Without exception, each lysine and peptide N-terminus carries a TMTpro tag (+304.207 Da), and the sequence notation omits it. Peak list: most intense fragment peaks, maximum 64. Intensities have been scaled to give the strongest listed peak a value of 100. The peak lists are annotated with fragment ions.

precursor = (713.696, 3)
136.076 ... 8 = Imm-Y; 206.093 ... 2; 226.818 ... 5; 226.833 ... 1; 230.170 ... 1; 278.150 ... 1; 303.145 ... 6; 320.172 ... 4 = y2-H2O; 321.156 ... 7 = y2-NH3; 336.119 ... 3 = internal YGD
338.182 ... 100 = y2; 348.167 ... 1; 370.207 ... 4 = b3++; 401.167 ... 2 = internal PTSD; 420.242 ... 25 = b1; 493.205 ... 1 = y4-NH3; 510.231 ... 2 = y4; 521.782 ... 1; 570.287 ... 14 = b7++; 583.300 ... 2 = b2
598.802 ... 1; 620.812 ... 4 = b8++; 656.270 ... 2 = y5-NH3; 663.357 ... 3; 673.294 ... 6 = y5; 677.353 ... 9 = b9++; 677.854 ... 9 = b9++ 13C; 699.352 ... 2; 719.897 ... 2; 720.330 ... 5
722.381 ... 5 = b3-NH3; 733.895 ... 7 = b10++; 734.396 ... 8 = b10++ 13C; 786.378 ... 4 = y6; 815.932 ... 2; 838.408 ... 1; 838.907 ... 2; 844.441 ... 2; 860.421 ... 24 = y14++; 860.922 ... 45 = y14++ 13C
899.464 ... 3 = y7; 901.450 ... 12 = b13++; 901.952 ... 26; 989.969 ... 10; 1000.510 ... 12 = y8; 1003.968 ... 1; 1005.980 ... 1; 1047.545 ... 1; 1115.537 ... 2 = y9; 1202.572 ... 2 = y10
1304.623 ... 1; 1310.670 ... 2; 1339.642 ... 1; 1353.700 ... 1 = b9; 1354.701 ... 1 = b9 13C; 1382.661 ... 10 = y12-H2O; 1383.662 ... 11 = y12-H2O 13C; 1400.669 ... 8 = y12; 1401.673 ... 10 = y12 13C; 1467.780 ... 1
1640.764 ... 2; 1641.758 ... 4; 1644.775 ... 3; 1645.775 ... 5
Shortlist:
#1 DYRPTSDTLIYGDYR [0.99]
Elemental formula: C89[13C]7H144N22[15N]2O31 | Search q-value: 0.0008 | Protein match: Uncharacterized protein (Bd2932, Q6MJ51) | Residues: 498-512 | Organism: Bdellovibrio bacteriovorus | Stretches of unproven order: P4-T5, G12-D13, Y14-R15

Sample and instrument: Proteolysis: trypsin. The instrument used was Orbitrap Fusion Lumos.